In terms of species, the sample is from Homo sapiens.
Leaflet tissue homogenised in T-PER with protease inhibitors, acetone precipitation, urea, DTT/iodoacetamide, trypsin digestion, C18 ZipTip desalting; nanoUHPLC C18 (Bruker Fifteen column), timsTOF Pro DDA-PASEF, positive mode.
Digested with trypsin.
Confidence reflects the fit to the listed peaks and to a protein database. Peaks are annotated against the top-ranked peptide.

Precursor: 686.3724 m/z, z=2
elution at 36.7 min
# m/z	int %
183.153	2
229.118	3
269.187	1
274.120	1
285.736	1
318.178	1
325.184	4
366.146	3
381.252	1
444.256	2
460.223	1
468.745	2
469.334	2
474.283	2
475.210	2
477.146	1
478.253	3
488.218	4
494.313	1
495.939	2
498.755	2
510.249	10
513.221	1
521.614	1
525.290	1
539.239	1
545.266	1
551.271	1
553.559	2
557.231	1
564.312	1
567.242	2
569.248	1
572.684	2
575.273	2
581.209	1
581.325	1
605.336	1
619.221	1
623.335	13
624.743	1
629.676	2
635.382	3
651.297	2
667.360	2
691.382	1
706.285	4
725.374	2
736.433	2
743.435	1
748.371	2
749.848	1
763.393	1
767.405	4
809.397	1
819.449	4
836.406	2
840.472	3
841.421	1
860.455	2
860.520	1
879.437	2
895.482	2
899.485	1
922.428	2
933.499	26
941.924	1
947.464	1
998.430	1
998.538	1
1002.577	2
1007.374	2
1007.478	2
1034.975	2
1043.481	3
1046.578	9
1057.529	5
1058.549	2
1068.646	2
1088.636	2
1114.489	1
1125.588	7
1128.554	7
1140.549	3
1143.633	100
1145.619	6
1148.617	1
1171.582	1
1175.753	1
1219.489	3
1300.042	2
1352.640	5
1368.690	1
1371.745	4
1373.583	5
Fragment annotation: 229.118 (b2); 325.184 (internal PLN); 510.249 (y4); 623.335 (y5); 819.449 (y7); 933.499 (y8); 1046.578 (y9); 1143.633 (y10); 1371.745 (prec)
Candidate: EVPLNT(-18.01)IIFMGR - 0.85
Mods: dehydration on T6
Precursor error: -5.7 ppm
Matched intensity: 50%
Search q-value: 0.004
Source protein: Antithrombin-III (SERPINC1, P01008)
Location: 446-457
Species: Homo sapiens
Measured neutral mass: 1370.730 Da